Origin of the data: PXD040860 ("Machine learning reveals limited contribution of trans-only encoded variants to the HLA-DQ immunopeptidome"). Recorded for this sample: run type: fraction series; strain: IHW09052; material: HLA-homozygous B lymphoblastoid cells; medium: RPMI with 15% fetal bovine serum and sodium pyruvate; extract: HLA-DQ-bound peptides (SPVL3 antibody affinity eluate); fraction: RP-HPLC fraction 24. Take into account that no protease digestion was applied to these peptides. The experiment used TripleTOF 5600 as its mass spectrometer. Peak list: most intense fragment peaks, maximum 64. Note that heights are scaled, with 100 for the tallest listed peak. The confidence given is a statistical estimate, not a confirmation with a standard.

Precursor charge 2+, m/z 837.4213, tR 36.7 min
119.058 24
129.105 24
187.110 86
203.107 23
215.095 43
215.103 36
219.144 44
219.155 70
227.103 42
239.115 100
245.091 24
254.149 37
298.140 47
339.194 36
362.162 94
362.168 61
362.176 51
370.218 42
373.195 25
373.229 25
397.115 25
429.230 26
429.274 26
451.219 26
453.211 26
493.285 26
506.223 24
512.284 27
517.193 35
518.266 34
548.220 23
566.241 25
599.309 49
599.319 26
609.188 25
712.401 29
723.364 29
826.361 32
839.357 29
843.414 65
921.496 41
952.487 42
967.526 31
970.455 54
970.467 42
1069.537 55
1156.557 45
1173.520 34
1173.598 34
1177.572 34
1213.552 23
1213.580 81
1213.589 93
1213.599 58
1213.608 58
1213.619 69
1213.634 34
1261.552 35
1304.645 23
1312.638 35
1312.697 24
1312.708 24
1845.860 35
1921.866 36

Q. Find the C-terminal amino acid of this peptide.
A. Leucine or isoleucine, i.e. L/I.

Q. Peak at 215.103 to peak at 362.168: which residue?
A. That is a gap of 147.065, so it matches phenylalanine (F) (residue mass 147.068).

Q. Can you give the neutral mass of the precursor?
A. Computed: 1672.828 Da. Method: (m/z − 1.00728) × 2.

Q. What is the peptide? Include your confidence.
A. DVFVGSVEELSAAHTL
Assignment confidence: 0.99

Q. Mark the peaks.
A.
| m/z | ion |
|---|---|
| 512.284 | y5 |
| 599.319 | y6 |
| 712.401 | y7 |
| 970.467 | y9 |
| 1069.537 | y10 |
| 1213.608 | y12 |
| 1312.697 | y13 |
| 215.103 | b2 |
| 362.168 | b3 |
| 518.266 | b5 |
| 1304.645 | b13 |
| 952.487 | y9-H2O |
| 187.110 | a2 |

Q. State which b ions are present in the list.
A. b2, b3, b5 and b13.

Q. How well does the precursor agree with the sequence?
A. Error -1.7 ppm vs. calculated m/z 837.4227.

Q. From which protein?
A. Desmoglein-2 (DSG2, Q14126), residues 162 to 177.

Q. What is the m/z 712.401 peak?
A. The peak at m/z 712.401 is y7: the last 7 residues (LSAAHTL), charge 1+.